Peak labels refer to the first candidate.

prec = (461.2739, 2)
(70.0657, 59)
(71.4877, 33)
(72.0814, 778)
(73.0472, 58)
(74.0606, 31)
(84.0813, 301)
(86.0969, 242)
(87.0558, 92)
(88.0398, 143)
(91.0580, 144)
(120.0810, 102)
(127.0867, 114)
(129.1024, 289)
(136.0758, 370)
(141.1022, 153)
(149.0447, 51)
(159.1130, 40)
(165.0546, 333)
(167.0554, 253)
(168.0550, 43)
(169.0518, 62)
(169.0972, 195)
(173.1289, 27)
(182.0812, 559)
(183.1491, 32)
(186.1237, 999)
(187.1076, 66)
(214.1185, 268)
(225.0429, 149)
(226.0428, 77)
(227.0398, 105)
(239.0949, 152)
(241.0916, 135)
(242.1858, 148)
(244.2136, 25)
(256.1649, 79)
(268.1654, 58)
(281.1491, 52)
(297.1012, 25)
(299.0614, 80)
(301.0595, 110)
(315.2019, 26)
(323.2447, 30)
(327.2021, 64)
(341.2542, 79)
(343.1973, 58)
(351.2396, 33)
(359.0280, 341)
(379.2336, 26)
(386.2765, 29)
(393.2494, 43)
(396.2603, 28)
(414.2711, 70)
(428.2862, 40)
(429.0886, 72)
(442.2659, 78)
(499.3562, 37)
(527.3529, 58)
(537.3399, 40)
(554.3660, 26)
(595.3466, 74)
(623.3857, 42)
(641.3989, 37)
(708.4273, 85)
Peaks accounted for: y1 = 182.0812, y2 = 281.1491, y5 = 595.3466, y6 = 708.4273, b2 = 214.1185, b3 = 327.2021, b5 = 554.3660, b6 = 641.3989, b5-NH3 = 537.3399, b6-H2O = 623.3857, a1 = 87.0558, a2 = 186.1237, internal-VS-CO = 159.1130, internal-VS-H2O = 169.0972, internal-VS = 187.1076, internal-IK = 242.1858, internal-KVS = 315.2019, internal-VIK = 341.2542, internal-KVSV = 414.2711, internal-IKVS = 428.2862, immonium V = 72.0814, immonium K-NH3 = 84.0813, immonium L/I = 86.0969, immonium Y = 136.0758
Putative peptide: NVIKVSVY (98%)
Modifications: none
Molecular formula: C43H72N10O12
Calculated mass: 920.5331 Da
Matched intensity: 56%
Bonds covered: 5 of 7
Protein match: COP9 signalosome complex subunit 1 (GPS1, Q13098)
Residues: 204-211
Organism: Homo sapiens
Residues whose order the peaks leave open: N1-V2, K4-V5

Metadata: Sample species: Homo sapiens. The sample: material: kidney tumour tissue; clinical group: renal cell carcinoma; extract: HLA class I immunopeptides (W6/32 immunoprecipitation); fraction: 2. Data were acquired on peptides that had not been treated with a protease. Recorded on Q Exactive HF.